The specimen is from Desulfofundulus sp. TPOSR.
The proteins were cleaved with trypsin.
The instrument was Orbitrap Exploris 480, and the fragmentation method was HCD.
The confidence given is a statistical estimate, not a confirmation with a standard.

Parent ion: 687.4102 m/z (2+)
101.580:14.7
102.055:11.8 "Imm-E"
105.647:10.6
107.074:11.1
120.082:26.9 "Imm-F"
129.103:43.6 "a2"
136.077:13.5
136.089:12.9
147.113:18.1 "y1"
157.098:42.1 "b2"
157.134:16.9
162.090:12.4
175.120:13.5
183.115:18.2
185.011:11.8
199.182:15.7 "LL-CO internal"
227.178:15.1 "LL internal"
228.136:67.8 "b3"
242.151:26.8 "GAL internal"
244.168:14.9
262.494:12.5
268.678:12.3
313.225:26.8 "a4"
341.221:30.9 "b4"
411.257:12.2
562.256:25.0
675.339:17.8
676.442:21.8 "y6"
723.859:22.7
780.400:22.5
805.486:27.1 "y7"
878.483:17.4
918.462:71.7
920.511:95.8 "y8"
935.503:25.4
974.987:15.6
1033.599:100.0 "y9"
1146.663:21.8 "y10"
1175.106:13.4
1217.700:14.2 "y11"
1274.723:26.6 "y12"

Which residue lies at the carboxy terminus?
Lysine, i.e. K.

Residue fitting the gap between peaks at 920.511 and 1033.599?
Gap 113.088: leucine or isoleucine (L/I), residue mass 113.084.

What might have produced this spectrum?
1. VGALLDEFGLIVK | 0.99